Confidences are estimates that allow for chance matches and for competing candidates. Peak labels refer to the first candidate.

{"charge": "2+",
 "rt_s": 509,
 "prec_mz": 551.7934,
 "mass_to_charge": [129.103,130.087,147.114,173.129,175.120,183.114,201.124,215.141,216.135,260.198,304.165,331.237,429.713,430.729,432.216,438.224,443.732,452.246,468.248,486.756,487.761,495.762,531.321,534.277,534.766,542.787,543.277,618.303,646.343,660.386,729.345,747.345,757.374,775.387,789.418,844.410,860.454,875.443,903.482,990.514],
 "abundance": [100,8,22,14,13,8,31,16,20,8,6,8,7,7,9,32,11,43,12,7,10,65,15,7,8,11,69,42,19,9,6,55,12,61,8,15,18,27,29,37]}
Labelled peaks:
129.10 → y1-H2O
543.28 → prec-NH3²⁺
147.11 → y1
860.45 → y7
215.14 → a2
531.32 → y4
542.79 → prec-H2O²⁺
789.42 → y6
130.09 → y1-NH3
430.73 → y7²⁺
Rank 1: ELAEEVERK
Probability correct: 99%
Mods: none; Chemical formula: C46H79N13O18; Theoretical neutral mass: 1101.5666 Da; Intensity explained: 30%; From protein: N5-carboxyaminoimidazole ribonucleotide mutase (purE, A0A8S0XWE4); Residues: 149-157; Neutral mass: 1101.572 Da

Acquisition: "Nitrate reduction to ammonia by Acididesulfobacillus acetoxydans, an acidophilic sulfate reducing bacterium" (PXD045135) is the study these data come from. The material is from Acididesulfobacillus acetoxydans. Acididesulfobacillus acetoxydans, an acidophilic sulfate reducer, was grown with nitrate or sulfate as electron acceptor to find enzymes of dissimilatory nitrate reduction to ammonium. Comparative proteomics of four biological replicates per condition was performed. Conditions of this sample: strain: DSM 29876; material: cells; medium: anoxic basal medium with glycerol and yeast extract; time: mid-exponential phase; treatment: nitrate as electron acceptor (20 mM nitrate). Cleaved with trypsin. Note that the data were acquired on Orbitrap Exploris 480 with HCD fragmentation.